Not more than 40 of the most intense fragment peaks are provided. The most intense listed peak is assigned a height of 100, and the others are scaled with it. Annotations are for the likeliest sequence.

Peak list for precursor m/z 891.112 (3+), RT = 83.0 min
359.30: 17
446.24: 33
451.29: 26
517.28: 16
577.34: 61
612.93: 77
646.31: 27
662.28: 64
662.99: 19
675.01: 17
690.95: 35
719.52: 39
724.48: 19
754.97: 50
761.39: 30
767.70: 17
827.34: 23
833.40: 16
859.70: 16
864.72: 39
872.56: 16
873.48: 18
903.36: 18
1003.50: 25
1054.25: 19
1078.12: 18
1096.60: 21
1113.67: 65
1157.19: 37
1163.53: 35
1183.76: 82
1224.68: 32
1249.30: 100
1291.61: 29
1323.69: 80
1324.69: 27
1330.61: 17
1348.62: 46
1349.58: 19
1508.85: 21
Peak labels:
- 359.30: y3
- 446.24: y4
- 517.28: y5
- 577.34: b8^2
- 612.93: b9^2
- 646.31: y6
- 675.01: y13^2
- 690.95: b11^2
- 719.52: b12^2
- 724.48: y14^2
- 754.97: b13^2
- 761.39: y7
- 873.48: y8-NH3
- 1003.50: y9
- 1078.12: b18^2
- 1096.60: b7
- 1113.67: b19^2
- 1157.19: b20^2
- 1163.53: y10
- 1183.76: b21-H2O^2
- 1224.68: b9
- 1249.30: b22^2
- 1291.61: y12
- 1323.69: b10
- 1324.69: b10 13C
- 1330.61: y13-H2O
- 1348.62: y13
- 1349.58: y13 13C
- 1508.85: b13
Suggested sequence: [TMTpro]-LAYTDDLGAVGGAC[Carbamidomethyl]LEDEASALR, probability 99%
PTMs: a TMTpro tag on the N-terminus and carbamidomethylation on C14 | Matched intensity: 80% | Backbone bonds with an ion: 14 of 22 | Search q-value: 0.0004

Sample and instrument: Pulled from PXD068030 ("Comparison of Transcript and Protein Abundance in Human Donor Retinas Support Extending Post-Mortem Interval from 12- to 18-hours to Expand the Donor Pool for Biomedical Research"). Species: Homo sapiens. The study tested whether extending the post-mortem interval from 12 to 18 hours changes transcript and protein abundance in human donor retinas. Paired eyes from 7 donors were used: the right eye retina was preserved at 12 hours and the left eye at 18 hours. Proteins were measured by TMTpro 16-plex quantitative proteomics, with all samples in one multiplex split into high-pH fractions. Conditions of this sample: material: retina (macular punch inferior to fovea); mixed in multiplex: post-mortem interval 12 h and 18 h, 7 donors; fraction: high pH fraction 20% acetonitrile. The digesting enzyme was trypsin. MS instrument: Orbitrap Eclipse | fragmentation: CID. MS2 resolution: low (0.5 m/z tolerance).